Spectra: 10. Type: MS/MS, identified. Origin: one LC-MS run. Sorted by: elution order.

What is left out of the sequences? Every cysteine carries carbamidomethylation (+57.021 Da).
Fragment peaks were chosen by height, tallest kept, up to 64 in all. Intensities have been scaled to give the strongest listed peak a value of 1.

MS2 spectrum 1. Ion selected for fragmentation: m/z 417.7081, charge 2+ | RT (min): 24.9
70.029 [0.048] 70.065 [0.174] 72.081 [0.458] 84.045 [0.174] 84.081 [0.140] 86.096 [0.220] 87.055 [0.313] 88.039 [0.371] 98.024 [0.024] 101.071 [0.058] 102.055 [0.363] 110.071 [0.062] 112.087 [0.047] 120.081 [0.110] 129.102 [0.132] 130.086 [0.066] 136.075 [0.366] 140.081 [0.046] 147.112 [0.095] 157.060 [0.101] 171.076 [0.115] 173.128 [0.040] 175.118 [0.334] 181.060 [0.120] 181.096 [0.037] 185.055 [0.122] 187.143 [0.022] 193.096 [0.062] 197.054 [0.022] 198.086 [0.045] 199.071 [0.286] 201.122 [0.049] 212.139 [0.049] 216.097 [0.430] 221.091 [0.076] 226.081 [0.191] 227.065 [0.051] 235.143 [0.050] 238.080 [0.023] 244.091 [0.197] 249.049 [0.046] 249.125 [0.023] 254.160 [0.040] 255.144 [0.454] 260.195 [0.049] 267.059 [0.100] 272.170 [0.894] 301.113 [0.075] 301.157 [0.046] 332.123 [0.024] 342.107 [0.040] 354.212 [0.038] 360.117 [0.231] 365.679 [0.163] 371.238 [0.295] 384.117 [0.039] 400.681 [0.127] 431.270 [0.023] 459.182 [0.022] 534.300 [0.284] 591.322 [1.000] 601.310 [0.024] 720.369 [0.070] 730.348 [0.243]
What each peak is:
- 175.118: y(1)
- 272.170: y(2)
- 371.238: y(3)
- 534.300: y(4)
- 591.322: y(5)
- 720.369: y(6)
- 244.091: b(2)
- 301.113: b(3)
- 254.160: y(2)-H2O
- 255.144: y(2)-NH3
- 354.212: y(3)-NH3
- 226.081: b(2)-H2O
- 227.065: b(2)-NH3
- 87.055: a(1)
- 216.097: a(2)
- 193.096: internal GY-CO
- 221.091: internal GY
- 70.065: immonium P
- 72.081: immonium V
- 84.045: immonium E-H2O
- 102.055: immonium E
- 112.087: immonium R-NH3
- 136.075: immonium Y
Sequences that fit:
1. NEGYVPR (prob. 0.99)
Protein: Tyrosine-protein kinase (MEDL_6393, A0A8S3Q462)
Stretches of unproven order: none

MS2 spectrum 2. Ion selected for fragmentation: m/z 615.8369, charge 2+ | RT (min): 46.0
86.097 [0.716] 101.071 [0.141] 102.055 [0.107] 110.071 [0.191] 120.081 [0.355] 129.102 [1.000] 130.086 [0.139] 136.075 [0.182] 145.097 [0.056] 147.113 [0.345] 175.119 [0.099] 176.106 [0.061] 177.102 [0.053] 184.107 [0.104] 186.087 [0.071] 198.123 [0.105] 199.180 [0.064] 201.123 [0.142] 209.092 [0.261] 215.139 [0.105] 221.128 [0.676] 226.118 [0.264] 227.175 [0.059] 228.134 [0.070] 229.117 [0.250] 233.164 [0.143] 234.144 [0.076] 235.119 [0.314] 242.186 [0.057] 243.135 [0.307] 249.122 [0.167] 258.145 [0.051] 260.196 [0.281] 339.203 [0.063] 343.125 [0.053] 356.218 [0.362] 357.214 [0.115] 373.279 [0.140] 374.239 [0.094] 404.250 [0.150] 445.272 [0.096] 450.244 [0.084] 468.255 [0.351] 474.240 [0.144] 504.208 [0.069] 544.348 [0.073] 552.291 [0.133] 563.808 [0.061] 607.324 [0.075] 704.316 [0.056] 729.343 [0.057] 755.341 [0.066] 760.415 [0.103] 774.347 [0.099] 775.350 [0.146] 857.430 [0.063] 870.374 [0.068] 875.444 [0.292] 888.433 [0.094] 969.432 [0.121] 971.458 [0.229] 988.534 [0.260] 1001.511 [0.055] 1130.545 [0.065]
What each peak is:
- 147.113: y(1)
- 260.196: y(2)
- 374.239: y(3)
- 445.272: y(4)
- 544.348: y(5)
- 760.415: y(7)
- 875.444: y(8)
- 988.534: y(9)
- 857.430: b(8)
- 129.102: y(1)-H2O
- 130.086: y(1)-NH3
- 242.186: y(2)-H2O
- 357.214: y(3)-NH3
- 226.118: b(2)-NH3
- 339.203: b(3)-NH3
- 607.324: parent-NH3++
- 86.097: immonium L/I
Sequences that fit:
1. NKIDTDVANLK (prob. 0.99)
Protein: MCUR1 (MEDL_67598, A0A8S3VM80)
Stretches of unproven order: N1-K2, T5-D6

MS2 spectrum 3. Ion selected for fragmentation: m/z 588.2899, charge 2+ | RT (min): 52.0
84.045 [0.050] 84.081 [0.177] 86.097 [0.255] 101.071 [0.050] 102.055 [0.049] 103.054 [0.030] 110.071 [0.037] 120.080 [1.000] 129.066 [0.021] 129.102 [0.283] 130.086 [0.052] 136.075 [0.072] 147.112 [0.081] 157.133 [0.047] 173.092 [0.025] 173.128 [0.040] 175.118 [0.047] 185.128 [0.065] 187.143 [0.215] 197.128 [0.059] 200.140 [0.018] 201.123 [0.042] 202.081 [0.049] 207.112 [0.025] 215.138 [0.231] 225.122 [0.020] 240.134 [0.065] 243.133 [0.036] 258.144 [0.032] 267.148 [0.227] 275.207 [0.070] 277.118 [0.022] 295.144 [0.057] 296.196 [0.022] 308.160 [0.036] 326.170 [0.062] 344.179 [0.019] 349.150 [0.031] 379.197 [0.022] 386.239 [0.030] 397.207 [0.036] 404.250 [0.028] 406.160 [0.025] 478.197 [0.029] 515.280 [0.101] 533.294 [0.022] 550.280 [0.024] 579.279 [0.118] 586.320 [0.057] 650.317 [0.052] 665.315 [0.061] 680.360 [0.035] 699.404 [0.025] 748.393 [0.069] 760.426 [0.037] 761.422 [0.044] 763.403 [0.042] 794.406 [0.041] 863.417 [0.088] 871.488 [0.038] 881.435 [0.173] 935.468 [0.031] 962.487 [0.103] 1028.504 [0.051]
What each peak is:
- 147.112: y(1)
- 275.207: y(2)
- 404.250: y(3)
- 533.294: y(4)
- 267.148: y(4)++
- 680.360: y(5)
- 794.406: y(6)
- 881.435: y(7)
- 1028.504: y(8)
- 295.144: b(2)
- 129.102: y(1)-H2O
- 130.086: y(1)-NH3
- 386.239: y(3)-H2O
- 515.280: y(4)-H2O
- 258.144: y(4)-H2O++
- 863.417: y(7)-H2O
- 579.279: parent-H2O++
- 202.081: internal SN
- 277.118: internal FE
- 349.150: internal FSN
- 406.160: internal FEE
- 84.045: immonium E-H2O
- 84.081: immonium K-NH3
- 102.055: immonium E
- 120.080: immonium F
Sequences that fit:
1. FFSNFEEKK (prob. 0.99)
Protein: Uncharacterized protein (MEDL_12583, A0A8S3QXK3)
Stretches of unproven order: none

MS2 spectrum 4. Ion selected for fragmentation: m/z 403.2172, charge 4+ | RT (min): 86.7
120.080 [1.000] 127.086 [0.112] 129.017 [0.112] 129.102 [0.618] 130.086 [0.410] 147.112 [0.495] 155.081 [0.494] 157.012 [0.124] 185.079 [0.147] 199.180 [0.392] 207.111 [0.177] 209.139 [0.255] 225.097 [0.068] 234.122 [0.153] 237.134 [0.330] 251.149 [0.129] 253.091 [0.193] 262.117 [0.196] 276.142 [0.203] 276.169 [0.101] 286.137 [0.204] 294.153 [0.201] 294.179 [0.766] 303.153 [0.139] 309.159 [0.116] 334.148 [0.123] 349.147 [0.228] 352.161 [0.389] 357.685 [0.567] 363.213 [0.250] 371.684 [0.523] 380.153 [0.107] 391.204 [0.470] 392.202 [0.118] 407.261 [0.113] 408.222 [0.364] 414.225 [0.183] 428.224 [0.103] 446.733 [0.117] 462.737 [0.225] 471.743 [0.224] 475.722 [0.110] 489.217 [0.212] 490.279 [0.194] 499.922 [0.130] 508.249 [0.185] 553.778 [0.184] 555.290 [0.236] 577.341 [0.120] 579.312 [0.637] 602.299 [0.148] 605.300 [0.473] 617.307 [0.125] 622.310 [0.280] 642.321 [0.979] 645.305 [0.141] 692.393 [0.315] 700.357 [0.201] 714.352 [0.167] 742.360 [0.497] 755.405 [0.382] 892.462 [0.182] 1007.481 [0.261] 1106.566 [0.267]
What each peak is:
- 147.112: y(1)
- 294.179: y(2)
- 408.222: y(3)
- 555.290: y(4)
- 642.321: y(5)
- 755.405: y(6)
- 892.462: y(7)
- 446.733: y(7)++
- 1007.481: y(8)
- 1106.566: y(9)
- 553.778: y(9)++
- 622.310: y(10)++
- 700.357: y(12)++
- 428.224: b(8)++
- 129.102: y(1)-H2O
- 130.086: y(1)-NH3
- 276.169: y(2)-H2O
- 294.153: internal GVH
- 349.147: internal SFN
- 352.161: internal HVD
- 391.204: internal PGVH
- 489.217: internal HVDH
- 605.300: internal PGVHVD
- 120.080: immonium F
Sequences that fit:
1. IPGVHVDHLSFNFK (prob. 0.99)
Stretches of unproven order: I1-P2, G3-V4

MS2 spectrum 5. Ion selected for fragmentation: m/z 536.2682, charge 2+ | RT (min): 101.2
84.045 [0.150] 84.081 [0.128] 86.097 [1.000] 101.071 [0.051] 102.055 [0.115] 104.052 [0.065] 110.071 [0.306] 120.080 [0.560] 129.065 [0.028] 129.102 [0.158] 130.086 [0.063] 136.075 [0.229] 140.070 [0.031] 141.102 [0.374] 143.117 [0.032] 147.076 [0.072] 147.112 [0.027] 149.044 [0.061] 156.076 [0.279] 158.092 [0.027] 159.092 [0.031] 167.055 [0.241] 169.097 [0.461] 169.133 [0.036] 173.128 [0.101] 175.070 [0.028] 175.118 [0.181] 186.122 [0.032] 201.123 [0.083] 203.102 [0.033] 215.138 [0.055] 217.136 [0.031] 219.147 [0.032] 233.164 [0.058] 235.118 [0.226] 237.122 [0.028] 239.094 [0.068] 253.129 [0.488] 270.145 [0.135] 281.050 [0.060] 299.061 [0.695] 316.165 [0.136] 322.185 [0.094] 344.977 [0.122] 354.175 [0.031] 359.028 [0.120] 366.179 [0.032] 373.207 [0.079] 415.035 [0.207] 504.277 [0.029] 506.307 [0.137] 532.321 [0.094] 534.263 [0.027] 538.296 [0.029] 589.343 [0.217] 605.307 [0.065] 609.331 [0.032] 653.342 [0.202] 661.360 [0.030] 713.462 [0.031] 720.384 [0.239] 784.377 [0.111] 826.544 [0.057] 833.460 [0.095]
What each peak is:
- 175.118: y(1)
- 322.185: y(2)
- 506.307: y(4)
- 653.342: y(5)
- 784.377: y(6)
- 175.070: b(2)
- 158.092: y(1)-NH3
- 589.343: y(5)-CH4SO
- 720.384: y(6)-CH4SO
- 833.460: y(7)-CH4SO
- 270.145: b(3)-H2O
- 147.076: a(2)
- 86.097: immonium L/I
- 104.052: immonium M
- 120.080: immonium F
Sequences that fit:
1. SSLMM(ox)ALFR (prob. 0.98)
Stretches of unproven order: A6-L7

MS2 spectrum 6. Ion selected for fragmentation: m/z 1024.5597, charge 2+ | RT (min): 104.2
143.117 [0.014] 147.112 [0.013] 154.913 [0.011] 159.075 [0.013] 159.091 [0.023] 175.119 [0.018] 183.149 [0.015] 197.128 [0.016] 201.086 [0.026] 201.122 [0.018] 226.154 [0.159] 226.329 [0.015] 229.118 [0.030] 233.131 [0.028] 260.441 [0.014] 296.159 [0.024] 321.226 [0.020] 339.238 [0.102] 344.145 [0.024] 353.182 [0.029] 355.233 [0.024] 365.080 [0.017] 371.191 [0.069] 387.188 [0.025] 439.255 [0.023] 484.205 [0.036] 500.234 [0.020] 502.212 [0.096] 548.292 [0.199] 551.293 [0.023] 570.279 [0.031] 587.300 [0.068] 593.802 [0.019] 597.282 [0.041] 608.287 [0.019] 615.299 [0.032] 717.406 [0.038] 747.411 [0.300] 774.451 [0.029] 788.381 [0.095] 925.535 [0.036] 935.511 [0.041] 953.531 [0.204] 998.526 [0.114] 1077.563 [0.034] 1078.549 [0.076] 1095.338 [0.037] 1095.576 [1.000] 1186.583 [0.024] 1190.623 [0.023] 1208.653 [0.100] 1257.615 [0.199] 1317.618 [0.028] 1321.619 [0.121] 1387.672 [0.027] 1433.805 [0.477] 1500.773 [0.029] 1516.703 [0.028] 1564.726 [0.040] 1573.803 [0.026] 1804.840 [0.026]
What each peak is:
- 175.119: y(1)
- 788.381: y(7)
- 998.526: y(9)
- 1095.576: y(10)
- 548.292: y(10)++
- 1208.653: y(11)
- 1433.805: y(13)
- 717.406: y(13)++
- 159.075: b(2)
- 387.188: b(4)
- 502.212: b(5)
- 615.299: b(6)
- 953.531: b(9)
- 1077.563: y(10)-H2O
- 1078.549: y(10)-NH3
- 484.205: b(5)-H2O
- 597.282: b(6)-H2O
- 935.511: b(9)-H2O
- 587.300: a(6)
- 925.535: a(9)
- 201.122: internal ID-CO
- 226.154: internal PK
- 229.118: internal ID
- 339.238: internal IPK
- 344.145: internal IDD
Sequences that fit:
1. GTIDDIPKLPPLPGTETQR (prob. 0.99)
Protein: Malectin-B,Malectin-A,Malectin (MEDL_4312, A0A8S3Q367)
Stretches of unproven order: G1-T2, I3-D4, P7-K8, P11-L12, P13-Q18
Likely co-fragmented peptide: EAIGLLEPM(ox)TNDPVNYVR (2+), giving b(2) 201.086, b(4) 371.191, y(4) 551.293, y(6) 747.411, y(11) 1321.619

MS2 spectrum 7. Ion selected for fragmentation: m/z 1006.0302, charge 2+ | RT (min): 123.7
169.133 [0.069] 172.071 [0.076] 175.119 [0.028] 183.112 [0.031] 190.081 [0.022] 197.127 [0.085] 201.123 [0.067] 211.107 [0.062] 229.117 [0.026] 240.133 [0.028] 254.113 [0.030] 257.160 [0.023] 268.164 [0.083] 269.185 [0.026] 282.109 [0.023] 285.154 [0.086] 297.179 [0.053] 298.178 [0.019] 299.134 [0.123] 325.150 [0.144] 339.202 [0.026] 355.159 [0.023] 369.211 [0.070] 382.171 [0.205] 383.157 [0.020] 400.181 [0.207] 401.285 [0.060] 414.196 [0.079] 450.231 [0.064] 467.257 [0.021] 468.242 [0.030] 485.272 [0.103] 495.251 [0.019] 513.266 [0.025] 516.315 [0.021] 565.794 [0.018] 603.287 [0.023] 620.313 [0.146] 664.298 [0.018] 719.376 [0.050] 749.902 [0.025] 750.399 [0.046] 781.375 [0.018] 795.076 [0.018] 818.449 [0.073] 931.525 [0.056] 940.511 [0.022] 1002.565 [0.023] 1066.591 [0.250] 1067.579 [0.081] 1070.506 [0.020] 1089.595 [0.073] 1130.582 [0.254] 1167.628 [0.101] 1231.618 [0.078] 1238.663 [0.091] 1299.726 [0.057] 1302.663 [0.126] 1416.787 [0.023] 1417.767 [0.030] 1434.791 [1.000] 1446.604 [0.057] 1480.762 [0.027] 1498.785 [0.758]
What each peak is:
- 175.119: y(1)
- 401.285: y(3)
- 516.315: y(4)
- 1130.582: y(9)
- 565.794: y(9)++
- 1231.618: y(10)
- 1302.663: y(11)
- 1498.785: y(13)
- 749.902: y(13)++
- 229.117: b(2)
- 400.181: b(4)
- 513.266: b(5)
- 1066.591: y(9)-CH4SO
- 1167.628: y(10)-CH4SO
- 1238.663: y(11)-CH4SO
- 1434.791: y(13)-CH4SO
- 1480.762: y(13)-H2O
- 211.107: b(2)-H2O
- 325.150: b(3)-H2O
- 382.171: b(4)-H2O
- 383.157: b(4)-NH3
- 495.251: b(5)-H2O
- 201.123: a(2)
- 485.272: a(5)
- 268.164: internal GIP
- 285.154: internal NGI
- 355.159: internal PEQ
- 369.211: internal PVAT
- 468.242: internal PEQL
- 750.399: y(13)++ M+1
Sequences that fit:
1. EVNGIPVATPEQLM(ox)DIIR (prob. 0.99)
Stretches of unproven order: E1-V2, N3-G4, P6-V7, P10-M14

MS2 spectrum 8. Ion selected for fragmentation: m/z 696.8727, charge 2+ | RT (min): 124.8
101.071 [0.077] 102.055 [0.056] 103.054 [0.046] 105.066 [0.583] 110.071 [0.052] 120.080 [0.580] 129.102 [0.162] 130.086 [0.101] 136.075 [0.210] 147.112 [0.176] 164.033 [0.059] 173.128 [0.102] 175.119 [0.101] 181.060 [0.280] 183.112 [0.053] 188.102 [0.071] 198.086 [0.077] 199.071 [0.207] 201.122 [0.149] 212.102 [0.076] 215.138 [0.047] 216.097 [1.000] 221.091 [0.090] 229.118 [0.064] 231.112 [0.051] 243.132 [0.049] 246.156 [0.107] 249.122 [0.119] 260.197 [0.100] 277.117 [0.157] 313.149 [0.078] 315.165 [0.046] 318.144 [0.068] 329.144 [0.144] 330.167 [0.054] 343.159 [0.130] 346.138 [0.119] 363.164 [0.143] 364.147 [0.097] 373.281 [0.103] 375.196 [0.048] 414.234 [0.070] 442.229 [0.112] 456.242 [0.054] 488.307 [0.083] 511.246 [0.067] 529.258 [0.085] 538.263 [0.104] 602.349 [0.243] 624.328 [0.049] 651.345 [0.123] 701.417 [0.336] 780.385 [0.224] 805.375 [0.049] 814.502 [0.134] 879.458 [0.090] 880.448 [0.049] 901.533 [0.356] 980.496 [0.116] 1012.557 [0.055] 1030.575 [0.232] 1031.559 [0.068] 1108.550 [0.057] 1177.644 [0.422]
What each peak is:
- 147.112: y(1)
- 260.197: y(2)
- 373.281: y(3)
- 488.307: y(4)
- 602.349: y(5)
- 701.417: y(6)
- 814.502: y(7)
- 901.533: y(8)
- 1030.575: y(9)
- 1177.644: y(10)
- 216.097: b(2)
- 363.164: b(3)
- 129.102: y(1)-H2O
- 130.086: y(1)-NH3
- 1012.557: y(9)-H2O
- 198.086: b(2)-H2O
- 199.071: b(2)-NH3
- 346.138: b(3)-NH3
- 188.102: a(2)
- 173.128: internal SI-CO
- 183.112: internal SI-H2O
- 201.122: internal SI
- 229.118: internal DL
- 249.122: internal FE-CO
- 277.117: internal FE
- 329.144: internal VND
- 330.167: internal ESI
- 343.159: internal NDL
- 364.147: internal FES
- 414.234: internal SIVN
- 442.229: internal IVND
- 456.242: internal NDLI
- 101.071: immonium Q
- 102.055: immonium E
- 120.080: immonium F
Sequences that fit:
1. SQFESIVNDLIK (prob. 0.99)
Protein: DnaK (MEDL_37204, A0A8S3T4L3)
Stretches of unproven order: S1-Q2

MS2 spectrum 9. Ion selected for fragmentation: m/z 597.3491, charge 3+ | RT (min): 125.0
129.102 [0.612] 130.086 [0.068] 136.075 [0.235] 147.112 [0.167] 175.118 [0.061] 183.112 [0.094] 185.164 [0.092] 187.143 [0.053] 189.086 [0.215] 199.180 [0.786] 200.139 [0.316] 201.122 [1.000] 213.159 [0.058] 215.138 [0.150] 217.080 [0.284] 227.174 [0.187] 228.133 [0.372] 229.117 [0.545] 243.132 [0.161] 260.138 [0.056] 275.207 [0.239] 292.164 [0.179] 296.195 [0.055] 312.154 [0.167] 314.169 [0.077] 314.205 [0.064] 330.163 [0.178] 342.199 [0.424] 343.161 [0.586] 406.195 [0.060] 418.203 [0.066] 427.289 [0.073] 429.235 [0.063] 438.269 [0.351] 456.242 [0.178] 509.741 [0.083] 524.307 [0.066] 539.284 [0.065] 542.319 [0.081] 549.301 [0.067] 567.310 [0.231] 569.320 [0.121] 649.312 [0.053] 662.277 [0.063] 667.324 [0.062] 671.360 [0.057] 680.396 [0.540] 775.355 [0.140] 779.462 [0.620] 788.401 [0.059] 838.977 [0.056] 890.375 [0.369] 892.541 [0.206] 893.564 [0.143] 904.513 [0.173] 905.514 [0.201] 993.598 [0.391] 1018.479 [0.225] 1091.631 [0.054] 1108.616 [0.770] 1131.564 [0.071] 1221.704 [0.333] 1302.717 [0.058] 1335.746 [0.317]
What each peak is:
- 147.112: y(1)
- 275.207: y(2)
- 438.269: y(3)
- 567.310: y(4)
- 680.396: y(5)
- 779.462: y(6)
- 892.541: y(7)
- 993.598: y(8)
- 1108.616: y(9)
- 1221.704: y(10)
- 1335.746: y(11)
- 838.977: y(14)++
- 227.174: b(2)
- 342.199: b(3)
- 569.320: b(5)
- 129.102: y(1)-H2O
- 130.086: y(1)-NH3
- 549.301: y(4)-H2O
- 199.180: a(2)
- 314.205: a(3)
- 185.164: internal IV-CO
- 187.143: internal TI-CO
- 189.086: internal DT-CO
- 200.139: internal IN-CO
- 201.122: internal LD-CO
- 213.159: internal IV
- 215.138: internal TI
- 217.080: internal DT
- 228.133: internal IN
- 229.117: internal LD
- 243.132: internal LE
- 292.164: internal YK
- 312.154: internal LDT-H2O
- 330.163: internal LDT
- 343.161: internal DIN
- 406.195: internal LEY
- 427.289: internal TIVL
- 429.235: internal DTIV
- 456.242: internal LDIN
- 136.075: immonium Y
Sequences that fit:
1. ILDINLDTIVLEYKK (prob. 0.99)
Protein: Uncharacterized protein (MEDL_8996, A0A8S3QHA3)
Stretches of unproven order: none

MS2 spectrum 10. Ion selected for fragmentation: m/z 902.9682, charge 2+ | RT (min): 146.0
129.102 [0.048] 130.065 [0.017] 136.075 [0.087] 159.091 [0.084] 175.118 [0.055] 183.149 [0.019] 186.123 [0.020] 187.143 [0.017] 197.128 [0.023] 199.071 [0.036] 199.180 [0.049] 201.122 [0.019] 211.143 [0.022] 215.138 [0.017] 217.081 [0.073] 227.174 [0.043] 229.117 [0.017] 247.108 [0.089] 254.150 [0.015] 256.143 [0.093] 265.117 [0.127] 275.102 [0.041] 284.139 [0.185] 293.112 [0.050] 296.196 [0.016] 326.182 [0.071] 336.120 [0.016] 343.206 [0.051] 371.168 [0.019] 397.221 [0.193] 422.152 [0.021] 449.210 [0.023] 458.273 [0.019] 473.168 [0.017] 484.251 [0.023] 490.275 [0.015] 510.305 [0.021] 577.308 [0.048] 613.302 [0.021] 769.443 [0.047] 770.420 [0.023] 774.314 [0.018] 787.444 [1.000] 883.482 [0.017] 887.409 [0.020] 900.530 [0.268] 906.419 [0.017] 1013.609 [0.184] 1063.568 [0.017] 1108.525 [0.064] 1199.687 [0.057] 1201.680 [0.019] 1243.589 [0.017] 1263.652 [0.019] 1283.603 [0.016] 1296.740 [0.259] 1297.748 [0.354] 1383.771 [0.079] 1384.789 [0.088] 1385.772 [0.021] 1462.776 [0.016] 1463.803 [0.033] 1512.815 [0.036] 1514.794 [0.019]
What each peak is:
- 175.118: y(1)
- 343.206: y(3)
- 490.275: y(4)
- 577.308: y(5)
- 787.444: y(7)
- 900.530: y(8)
- 1013.609: y(9)
- 1199.687: y(10)
- 1296.740: y(11)
- 1383.771: y(12)
- 1512.815: y(13)
- 293.112: b(2)
- 422.152: b(3)
- 326.182: y(3)-NH3
- 770.420: y(7)-NH3
- 275.102: b(2)-H2O
- 265.117: a(2)
- 183.149: internal IP-CO
- 199.071: internal ES-H2O
- 199.180: internal LI-CO
- 201.122: internal IS
- 211.143: internal IP
- 217.081: internal ES
- 227.174: internal LI
- 256.143: internal PW-CO
- 284.139: internal PW
- 371.168: internal SPW
- 397.221: internal PWL
- 484.251: internal SPWL
- 510.305: internal PWLI
- 136.075: immonium Y
- 159.091: immonium W
- 1297.748: y(11) M+1
Sequences that fit:
1. EYESPWLIPISFPAR (prob. 0.99)
Protein: Sodium/calcium exchanger membrane region domain-containing protein (MEDL_5942, A0A8S3Q3W5)
Stretches of unproven order: E1-Y2, P9-I10, P13-A14

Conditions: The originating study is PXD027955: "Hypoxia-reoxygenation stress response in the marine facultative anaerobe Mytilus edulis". Organism(s): Mytilus edulis. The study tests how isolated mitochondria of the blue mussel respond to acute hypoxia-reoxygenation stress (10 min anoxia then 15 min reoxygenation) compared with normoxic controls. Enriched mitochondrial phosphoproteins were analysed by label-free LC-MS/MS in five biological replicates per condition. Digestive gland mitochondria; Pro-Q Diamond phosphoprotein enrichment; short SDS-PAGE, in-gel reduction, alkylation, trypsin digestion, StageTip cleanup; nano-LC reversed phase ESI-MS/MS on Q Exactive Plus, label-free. Conditions of this sample: material: digestive gland mitochondria; extract: phosphoprotein enrichment; treatment: hypoxia-reoxygenation (10 min anoxia, 15 min reoxygenation). Proteolytic enzyme: trypsin.